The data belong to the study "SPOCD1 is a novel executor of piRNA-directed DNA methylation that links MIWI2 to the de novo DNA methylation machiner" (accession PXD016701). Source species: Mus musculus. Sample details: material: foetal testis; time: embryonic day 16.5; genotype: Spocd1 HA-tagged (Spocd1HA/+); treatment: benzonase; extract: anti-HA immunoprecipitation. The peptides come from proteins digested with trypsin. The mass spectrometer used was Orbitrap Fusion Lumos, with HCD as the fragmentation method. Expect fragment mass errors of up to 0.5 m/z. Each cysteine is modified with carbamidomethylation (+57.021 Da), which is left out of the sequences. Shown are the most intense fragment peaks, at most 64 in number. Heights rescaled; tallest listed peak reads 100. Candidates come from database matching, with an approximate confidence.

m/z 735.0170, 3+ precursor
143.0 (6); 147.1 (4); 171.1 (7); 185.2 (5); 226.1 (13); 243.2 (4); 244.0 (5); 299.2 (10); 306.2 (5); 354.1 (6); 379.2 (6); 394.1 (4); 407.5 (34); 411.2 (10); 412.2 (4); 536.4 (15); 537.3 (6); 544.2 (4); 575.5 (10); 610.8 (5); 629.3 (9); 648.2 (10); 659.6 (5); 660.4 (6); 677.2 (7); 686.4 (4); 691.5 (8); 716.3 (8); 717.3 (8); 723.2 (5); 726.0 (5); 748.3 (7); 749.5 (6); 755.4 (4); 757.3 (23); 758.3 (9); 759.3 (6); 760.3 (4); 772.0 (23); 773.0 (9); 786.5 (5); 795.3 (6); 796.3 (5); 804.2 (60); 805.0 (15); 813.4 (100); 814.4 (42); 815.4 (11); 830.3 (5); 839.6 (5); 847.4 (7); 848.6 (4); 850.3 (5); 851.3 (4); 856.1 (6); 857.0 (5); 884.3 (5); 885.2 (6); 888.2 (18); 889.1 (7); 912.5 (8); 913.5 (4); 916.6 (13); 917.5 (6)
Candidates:
1. ENQGPAPQGLM(+15.99)IGHPPQEMR (fairly confident)
Mods: oxidation on M11
Elemental formula: C92H147N29O30S2
Monoisotopic mass: 2202.0310 Da
Precursor error: -0.8 ppm
Matched intensity: 31%
Bond coverage: 10 of 19
Organism: Mus musculus
Neutral mass: 2202.029 Da
Order not shown by the fragments: E1-N2, G9-H14, P16-E18, M19-R20
Marked peaks: 226.1 [b2-18] | 244.0 [b2] | 299.2 [b6^2] | 306.2 [y2] | 354.1 [b3-18] | 411.2 [b4-18] | 536.4 [y14^3] | 660.4 [y5] | 691.5 [y12^2] | 755.4 [y13^2] | 757.3 [y6] | 758.3 [y6 iso1] | 804.2 [y14^2] | 839.6 [y15^2] | 888.2 [y16^2] | 916.6 [y17^2]